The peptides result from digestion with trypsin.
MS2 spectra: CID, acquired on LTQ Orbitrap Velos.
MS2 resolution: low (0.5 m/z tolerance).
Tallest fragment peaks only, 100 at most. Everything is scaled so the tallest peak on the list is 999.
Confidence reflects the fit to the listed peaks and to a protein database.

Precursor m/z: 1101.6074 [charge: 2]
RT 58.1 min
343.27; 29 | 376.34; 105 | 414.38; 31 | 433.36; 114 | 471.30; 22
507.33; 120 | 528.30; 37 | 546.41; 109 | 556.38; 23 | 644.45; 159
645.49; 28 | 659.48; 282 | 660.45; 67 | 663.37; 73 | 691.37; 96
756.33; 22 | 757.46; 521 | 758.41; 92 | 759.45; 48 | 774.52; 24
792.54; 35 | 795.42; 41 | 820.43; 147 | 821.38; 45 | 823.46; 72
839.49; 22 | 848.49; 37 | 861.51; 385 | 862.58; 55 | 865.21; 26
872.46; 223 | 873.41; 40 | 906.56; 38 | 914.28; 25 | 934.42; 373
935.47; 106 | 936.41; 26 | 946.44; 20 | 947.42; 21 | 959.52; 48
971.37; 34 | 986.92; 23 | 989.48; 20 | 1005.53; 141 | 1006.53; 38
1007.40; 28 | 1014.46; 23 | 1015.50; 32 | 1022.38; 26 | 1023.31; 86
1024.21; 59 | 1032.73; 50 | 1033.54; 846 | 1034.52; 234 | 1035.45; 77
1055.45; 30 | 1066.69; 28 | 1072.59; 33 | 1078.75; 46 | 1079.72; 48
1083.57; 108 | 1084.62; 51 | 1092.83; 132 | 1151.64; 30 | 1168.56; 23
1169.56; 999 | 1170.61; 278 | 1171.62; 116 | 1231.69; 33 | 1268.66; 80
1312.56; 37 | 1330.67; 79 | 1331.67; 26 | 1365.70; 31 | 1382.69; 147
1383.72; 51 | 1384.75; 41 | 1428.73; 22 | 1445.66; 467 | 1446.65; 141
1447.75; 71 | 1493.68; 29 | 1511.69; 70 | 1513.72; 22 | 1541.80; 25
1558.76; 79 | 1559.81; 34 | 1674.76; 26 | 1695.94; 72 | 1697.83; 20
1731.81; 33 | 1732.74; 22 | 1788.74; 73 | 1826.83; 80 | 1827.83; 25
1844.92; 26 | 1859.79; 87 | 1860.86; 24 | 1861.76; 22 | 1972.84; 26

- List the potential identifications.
  (+229.16)-LAGGYENVPTVDIHMK(+229.16)
ID confidence: confident

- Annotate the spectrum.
    343.27 b_1
  376.34 y_1
  414.38 b_2
  471.30 b_3
  507.33 y_2
  528.30 b_4
  644.45 y_3
  645.49 y_3 13C
  663.37 a_5
  691.37 b_5
  757.46 y_4
  758.41 y_4 13C
  820.43 b_6
  821.38 b_6 13C
  872.46 y_5
  873.41 y_5 13C
  906.56 a_7
  934.42 b_7
  935.47 b_7 13C
  1005.53 a_8
  1015.50 b_8-H2O
  1033.54 b_8
  1034.52 b_8 13C
  1072.59 y_7
  1092.83 parent-H2O^2+
  1151.64 y_8-H2O
  1169.56 y_8
  1170.61 y_8 13C
  1231.69 b_10
  1268.66 y_9
  1330.67 b_11
  1331.67 b_11 13C
  1365.70 y_10-NH3
  1382.69 y_10
  1383.72 y_10 13C
  1428.73 b_12-NH3
  1445.66 b_12
  1446.65 b_12 13C
  1493.68 y_11-H2O
  1541.80 b_13-NH3
  1558.76 b_13
  1559.81 b_13 13C
  1674.76 y_12
  1695.94 b_14
  1731.81 y_13
  1732.74 y_13 13C
  1826.83 b_15
  1827.83 b_15 13C
  1859.79 y_15
  1860.86 y_15 13C